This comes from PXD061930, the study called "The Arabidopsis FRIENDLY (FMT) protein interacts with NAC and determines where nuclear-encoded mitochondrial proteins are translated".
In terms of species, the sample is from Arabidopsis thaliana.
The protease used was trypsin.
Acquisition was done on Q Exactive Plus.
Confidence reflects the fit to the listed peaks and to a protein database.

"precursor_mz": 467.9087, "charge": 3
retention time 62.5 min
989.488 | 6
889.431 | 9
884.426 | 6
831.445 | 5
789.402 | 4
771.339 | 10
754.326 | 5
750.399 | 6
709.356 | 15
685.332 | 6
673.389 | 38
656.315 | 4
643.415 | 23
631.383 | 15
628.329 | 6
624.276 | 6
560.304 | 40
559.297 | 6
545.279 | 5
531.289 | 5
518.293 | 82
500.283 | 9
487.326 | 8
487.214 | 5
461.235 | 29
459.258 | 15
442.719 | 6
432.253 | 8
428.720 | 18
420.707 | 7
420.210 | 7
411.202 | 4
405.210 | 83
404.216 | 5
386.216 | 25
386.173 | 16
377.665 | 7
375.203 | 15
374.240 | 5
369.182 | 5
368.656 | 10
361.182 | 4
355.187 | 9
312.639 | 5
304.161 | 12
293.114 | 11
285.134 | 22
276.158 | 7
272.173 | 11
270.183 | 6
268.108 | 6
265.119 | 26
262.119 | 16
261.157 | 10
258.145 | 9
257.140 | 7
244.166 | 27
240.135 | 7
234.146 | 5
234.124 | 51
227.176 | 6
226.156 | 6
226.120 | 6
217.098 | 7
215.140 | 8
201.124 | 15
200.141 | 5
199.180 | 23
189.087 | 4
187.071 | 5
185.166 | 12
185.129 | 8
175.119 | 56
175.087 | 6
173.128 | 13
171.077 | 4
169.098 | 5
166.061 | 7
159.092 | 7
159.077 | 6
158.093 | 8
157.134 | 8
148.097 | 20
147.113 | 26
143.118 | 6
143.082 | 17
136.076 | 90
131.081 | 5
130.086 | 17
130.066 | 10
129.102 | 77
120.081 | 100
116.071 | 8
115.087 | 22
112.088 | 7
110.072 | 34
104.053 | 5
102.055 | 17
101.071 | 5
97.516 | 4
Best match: FHKENDLLTER (prob. 99%)
Monoisotopic mass: 1400.7048 Da
Mass error: -0.4 ppm
Bond coverage: 8 of 10
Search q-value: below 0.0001
Neutral mass: 1400.704 Da
Annotation: 120.08 is Imm-F; 405.21 is y3; 518.29 is y4; 175.12 is y1; 110.07 is Imm-H; 285.13 is b2; 102.06 is Imm-E; 386.17 is b6^2; 631.38 is y5; 304.16 is y2; 771.34 is b6; 500.28 is y4-18; 158.09 is y1-17; 377.67 is b6-17^2; 112.09 is Imm-R-17; 257.14 is a2; 989.49 is y8; 884.43 is b7; 559.30 is y9^2; 442.72 is b7^2; 487.21 is int. KEND; 656.32 is b5